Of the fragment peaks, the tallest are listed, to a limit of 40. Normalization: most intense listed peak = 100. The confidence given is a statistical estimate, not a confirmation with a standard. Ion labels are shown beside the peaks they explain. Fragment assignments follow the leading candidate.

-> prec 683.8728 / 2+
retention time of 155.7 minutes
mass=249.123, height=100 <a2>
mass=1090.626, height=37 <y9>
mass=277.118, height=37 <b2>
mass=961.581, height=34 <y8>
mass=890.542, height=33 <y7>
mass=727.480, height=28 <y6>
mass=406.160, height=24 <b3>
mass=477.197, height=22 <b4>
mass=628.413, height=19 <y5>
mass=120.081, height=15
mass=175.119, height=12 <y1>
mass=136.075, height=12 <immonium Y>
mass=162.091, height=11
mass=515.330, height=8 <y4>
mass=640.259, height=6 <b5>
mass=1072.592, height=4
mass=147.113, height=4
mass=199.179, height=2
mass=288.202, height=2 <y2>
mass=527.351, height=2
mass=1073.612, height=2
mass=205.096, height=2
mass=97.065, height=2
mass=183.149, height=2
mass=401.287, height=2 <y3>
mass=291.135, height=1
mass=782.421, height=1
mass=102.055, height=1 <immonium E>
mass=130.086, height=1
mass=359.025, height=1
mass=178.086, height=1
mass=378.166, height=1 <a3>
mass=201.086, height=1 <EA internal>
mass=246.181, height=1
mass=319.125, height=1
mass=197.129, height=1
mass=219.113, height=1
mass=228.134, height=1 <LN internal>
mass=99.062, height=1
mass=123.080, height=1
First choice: [Delta:H(2)C(2)]-SYEAYVLNIIR (0.75)
Neutral mass: 1365.731 Da

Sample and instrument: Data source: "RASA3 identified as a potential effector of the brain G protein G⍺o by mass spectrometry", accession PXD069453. Sample from Mus musculus. Experimental condition: material: whole brain lysate immunoprecipitate; treatment: anti-Gαo IP, GDP; dose: 100 µM nucleotide; extract: gel plug in-gel tryptic digest. The protease used was trypsin. Data acquired on Q Exactive Plus.